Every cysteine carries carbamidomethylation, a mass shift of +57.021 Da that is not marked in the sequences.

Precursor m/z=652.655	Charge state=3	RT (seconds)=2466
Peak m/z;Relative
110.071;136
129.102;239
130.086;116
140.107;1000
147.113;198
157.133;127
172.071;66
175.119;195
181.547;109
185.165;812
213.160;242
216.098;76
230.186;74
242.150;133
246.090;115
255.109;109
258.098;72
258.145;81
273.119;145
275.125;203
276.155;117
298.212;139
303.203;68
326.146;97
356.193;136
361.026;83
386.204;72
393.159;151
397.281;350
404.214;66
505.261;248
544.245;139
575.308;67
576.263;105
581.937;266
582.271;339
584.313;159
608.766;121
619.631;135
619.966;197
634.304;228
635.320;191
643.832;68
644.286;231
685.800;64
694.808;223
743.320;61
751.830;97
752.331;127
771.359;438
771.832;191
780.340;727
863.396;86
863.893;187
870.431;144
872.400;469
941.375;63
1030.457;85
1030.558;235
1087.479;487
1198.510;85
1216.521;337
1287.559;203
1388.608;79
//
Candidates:
- VLK(prop)GNTAEGCVHETQEK 0.90
Modifications: propionylation on K3 | Molecular formula: C81H134N24O30S | Share of listed intensity explained: 74% | Bond coverage: 16 of 16 | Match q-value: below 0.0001 | From protein: Myb-binding protein 1A (MYBBP1A, Q9BQG0) | Position in protein: 933-949
What each peak is: 110.071 -> imm(H), 129.102 -> y1-18, 130.086 -> y1-17, 147.113 -> y1, 172.071 -> internal GN, 185.165 -> a2, 213.160 -> b2, 216.098 -> internal NT, 242.150 -> internal K(prop)G, 255.109 -> internal GNT-18, 258.145 -> y2-18, 273.119 -> internal GNT, 276.155 -> y2, 298.212 -> internal LK(prop), 356.193 -> internal K(prop)GN, 386.204 -> y3-18, 397.281 -> b3, 404.214 -> y3, 505.261 -> y4, 544.245 -> y9(2+), 581.937 -> y15(3+), 582.271 -> y15(3+) 13C, 608.766 -> y10(2+), 619.631 -> y16(3+), 619.966 -> y16(3+) 13C, 634.304 -> y5, 644.286 -> y11(2+), 685.800 -> y12-18(2+), 694.808 -> y12(2+), 743.320 -> y13-17(2+), 751.830 -> y13(2+), 752.331 -> y13(2+) 13C, 771.359 -> y6, 771.832 -> y14-17(2+), 780.340 -> y14(2+), 863.396 -> y15-18(2+), 863.893 -> y15-17(2+), 870.431 -> y7, 872.400 -> y15(2+), 1030.457 -> y8, 1087.479 -> y9, 1198.510 -> y10-18, 1216.521 -> y10, 1287.559 -> y11, 1388.608 -> y12

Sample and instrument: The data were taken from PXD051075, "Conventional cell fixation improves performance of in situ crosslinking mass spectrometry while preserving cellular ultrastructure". The study's record names Escherichia coli and Homo sapiens. Conditions of this sample: strain: A549; material: cells; treatment: no fixation; dose: 1 mM labeling reagent; time: 30 min labeling; medium: Ham's F-12K with 10% FBS. The protease here was trypsin. Acquired on Orbitrap Eclipse with HCD.